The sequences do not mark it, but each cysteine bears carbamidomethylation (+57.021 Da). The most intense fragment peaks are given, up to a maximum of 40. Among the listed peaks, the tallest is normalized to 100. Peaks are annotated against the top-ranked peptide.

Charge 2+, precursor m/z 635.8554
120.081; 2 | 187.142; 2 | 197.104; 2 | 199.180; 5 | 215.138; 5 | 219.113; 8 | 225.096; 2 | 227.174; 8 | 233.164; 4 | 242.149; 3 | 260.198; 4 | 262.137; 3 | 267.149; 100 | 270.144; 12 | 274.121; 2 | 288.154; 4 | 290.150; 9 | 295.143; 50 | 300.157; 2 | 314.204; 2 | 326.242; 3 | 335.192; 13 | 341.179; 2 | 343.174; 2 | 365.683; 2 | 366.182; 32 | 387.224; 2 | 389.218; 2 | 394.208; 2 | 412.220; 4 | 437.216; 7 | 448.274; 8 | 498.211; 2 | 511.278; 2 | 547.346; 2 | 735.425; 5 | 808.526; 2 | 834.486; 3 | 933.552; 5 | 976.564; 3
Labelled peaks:
y3+ +TSK 335.19
y4+ +L 448.27
y5+ +V 547.35
y7+ +ST 735.43
y8+ +V 834.49
y10+ +AA 976.56
b2+ +FF 295.14
b3+ +A 366.18
b4+ +A 437.22
a2+ 267.15
int LT-CO 187.14
int LT 215.14
int FA 219.11
int AAV 242.15
int VST-H2O 270.14
int VST 288.15
int FAA 290.15
int TVL 314.20
int VSTV 387.22
int FAAV 389.22
immonium F 120.08
Best hit: FFAAVSTVLTSK
Confidence in the match: very high, 99%
Other possibilities: -
Modifications: none | Molecular formula: C60H95N13O17 | Calculated mass: 1269.6969 Da | Error: -0.5 ppm | Intensity explained: 83% | Bonds covered: 7 of 11 | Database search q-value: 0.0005

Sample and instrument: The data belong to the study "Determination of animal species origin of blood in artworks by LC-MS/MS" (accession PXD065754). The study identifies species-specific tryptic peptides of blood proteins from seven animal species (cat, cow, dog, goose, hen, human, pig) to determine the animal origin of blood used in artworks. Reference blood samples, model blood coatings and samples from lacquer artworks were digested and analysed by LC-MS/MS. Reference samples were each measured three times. Experimental condition: extract: tryptic peptide digest. Protein cleavage by trypsin. MS/MS acquired on timsTOF HT.